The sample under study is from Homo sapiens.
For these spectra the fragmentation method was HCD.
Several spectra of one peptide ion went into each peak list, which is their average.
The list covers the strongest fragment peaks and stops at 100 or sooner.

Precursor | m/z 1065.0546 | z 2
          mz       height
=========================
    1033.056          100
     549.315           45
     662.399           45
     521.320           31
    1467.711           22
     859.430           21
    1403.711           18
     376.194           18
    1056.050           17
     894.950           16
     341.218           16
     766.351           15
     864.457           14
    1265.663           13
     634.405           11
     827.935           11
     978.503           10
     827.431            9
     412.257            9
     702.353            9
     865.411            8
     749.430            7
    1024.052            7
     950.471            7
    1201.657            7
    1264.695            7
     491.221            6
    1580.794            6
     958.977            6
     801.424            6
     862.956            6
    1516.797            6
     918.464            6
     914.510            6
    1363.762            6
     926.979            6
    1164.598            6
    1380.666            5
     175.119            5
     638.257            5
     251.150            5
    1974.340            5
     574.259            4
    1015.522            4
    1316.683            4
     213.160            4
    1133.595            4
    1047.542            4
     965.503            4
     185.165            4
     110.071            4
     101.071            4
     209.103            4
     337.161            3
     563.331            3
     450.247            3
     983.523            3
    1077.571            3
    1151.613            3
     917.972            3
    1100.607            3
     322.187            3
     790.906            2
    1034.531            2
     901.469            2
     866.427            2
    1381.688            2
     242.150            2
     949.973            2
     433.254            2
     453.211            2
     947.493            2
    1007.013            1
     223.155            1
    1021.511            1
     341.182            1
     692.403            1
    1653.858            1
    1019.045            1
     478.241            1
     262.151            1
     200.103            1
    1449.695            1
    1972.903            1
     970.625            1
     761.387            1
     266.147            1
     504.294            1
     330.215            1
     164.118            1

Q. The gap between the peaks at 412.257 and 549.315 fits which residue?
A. The gap is 137.058, which matches histidine (H), residue mass 137.059.

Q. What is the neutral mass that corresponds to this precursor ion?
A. 2128.095 Da, obtained as 2 × (m/z − 1.00728).

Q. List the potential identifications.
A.
* VLQAHISDTSVIVKM[+15.9949]DNSR [0.99]

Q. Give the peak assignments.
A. 101.071 imm. Q, 110.071 imm. H, 175.119 y1, 185.165 a2, 200.103 internal-QA, 209.103 internal-AH, 213.160 b2, 223.155 internal-HI-CO, 242.150 internal-LQ, 251.150 internal-HI, 262.151 y2, 322.187 internal-AHI, 337.161 internal-QAH, 341.218 b3, 376.194 y3, 412.257 b4, 450.247 internal-LQAH, 453.211 internal-HISD, 491.221 y4, 521.320 a5, 549.315 b5, 574.259 y5-CH4SO, 634.405 a6, 638.257 y5, 662.399 b6, 702.353 y6-CH4SO, 749.430 b7, 766.351 y6, 790.906 y14²⁺, 801.424 y7-CH4SO, 827.431 y15-CH4SO²⁺, 827.935 y15-CH4SO²⁺+i, 859.430 y15²⁺, 862.956 y16-CH4SO²⁺, 864.457 b8, 894.950 y16²⁺, 914.510 y8-CH4SO, 926.979 y17-CH4SO²⁺, 947.493 b9-H2O, 949.973 y17-H2O²⁺, 950.471 y17-NH3²⁺, 958.977 y17²⁺, 965.503 b9, 978.503 y8, 983.523 y18-CH4SO²⁺, 1007.013 y18-NH3²⁺, 1015.522 y18²⁺, 1033.056 p-CH4SO²⁺, 1034.531 b10-H2O, 1056.050 p-H2O²⁺, 1077.571 y9, 1100.607 y10-CH4SO, 1133.595 b11-H2O, 1151.613 b11, 1164.598 y10, 1201.657 y11-CH4SO, 1264.695 b12, 1316.683 y12-CH4SO, 1363.762 b13, 1403.711 y13-CH4SO, 1449.695 y13-H2O, 1467.711 y13, 1516.797 y14-CH4SO, 1580.794 y14, 1653.858 y15-CH4SO

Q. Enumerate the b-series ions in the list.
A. b2, b3, b4, b5, b6, b7, b8, b9, b11, b12 and b13.

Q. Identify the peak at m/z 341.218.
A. The peak at m/z 341.218 is b3: the first 3 residues (VLQ), charge 1+.

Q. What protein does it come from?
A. Keratin, type II cuticular Hb5 (KRT85, P78386), residues 266 to 284.

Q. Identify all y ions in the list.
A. y1, y2, y3, y4, y5, y6, y8, y9, y10, y13, y14, y15, y16, y17 and y18.